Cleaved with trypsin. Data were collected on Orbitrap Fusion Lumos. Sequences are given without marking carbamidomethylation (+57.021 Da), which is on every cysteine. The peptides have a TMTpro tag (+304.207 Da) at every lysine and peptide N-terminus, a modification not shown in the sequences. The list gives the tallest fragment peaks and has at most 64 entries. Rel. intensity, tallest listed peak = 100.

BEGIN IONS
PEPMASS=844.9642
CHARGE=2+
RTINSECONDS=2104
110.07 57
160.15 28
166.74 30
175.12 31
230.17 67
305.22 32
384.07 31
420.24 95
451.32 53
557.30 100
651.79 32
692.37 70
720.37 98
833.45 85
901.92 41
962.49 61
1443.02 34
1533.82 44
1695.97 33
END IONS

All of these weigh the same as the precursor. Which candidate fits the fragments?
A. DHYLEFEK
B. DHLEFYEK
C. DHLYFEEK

A, i.e. DHYLEFEK. b and y ions matched in the spectrum: 6 for A, 3 for B and 4 for C.

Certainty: 0.99
Explained peaks: immonium H = 110.07, whole tag = 305.22, b_1 = 420.24, y_1 = 451.32, b_2 = 557.30, a_3 = 692.37, b_3 = 720.37, b_4 = 833.45, b_5 = 962.49